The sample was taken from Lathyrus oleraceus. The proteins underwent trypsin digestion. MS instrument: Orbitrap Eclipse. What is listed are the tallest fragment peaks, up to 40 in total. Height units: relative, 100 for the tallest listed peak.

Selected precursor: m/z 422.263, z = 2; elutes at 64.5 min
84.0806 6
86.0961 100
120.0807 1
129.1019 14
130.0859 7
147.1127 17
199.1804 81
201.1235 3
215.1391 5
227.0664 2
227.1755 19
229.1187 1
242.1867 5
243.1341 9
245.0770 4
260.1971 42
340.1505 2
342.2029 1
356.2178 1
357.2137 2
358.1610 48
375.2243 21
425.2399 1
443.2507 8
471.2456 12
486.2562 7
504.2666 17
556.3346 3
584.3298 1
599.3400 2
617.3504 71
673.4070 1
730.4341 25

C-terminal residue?
Lysine, i.e. K.

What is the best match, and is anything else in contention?
- LLLEDLK: 0.99

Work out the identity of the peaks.
* 147.1127 = y1
* 260.1971 = y2
* 375.2243 = y3
* 504.2666 = y4
* 617.3504 = y5
* 730.4341 = y6
* 227.1755 = b2
* 584.3298 = b5
* 129.1019 = y1-H2O
* 130.0859 = y1-NH3
* 242.1867 = y2-H2O
* 357.2137 = y3-H2O
* 486.2562 = y4-H2O
* 599.3400 = y5-H2O
* 199.1804 = a2
* 556.3346 = a5
* 201.1235 = int DL-CO
* 215.1391 = int LE-CO
* 227.0664 = int ED-H2O
* 229.1187 = int DL
* 243.1341 = int LE
* 245.0770 = int ED
* 340.1505 = int LED-H2O
* 356.2178 = int LLE
* 358.1610 = int LED
* 471.2456 = int LLED
* 84.0806 = immonium K-NH3
* 86.0961 = immonium L/I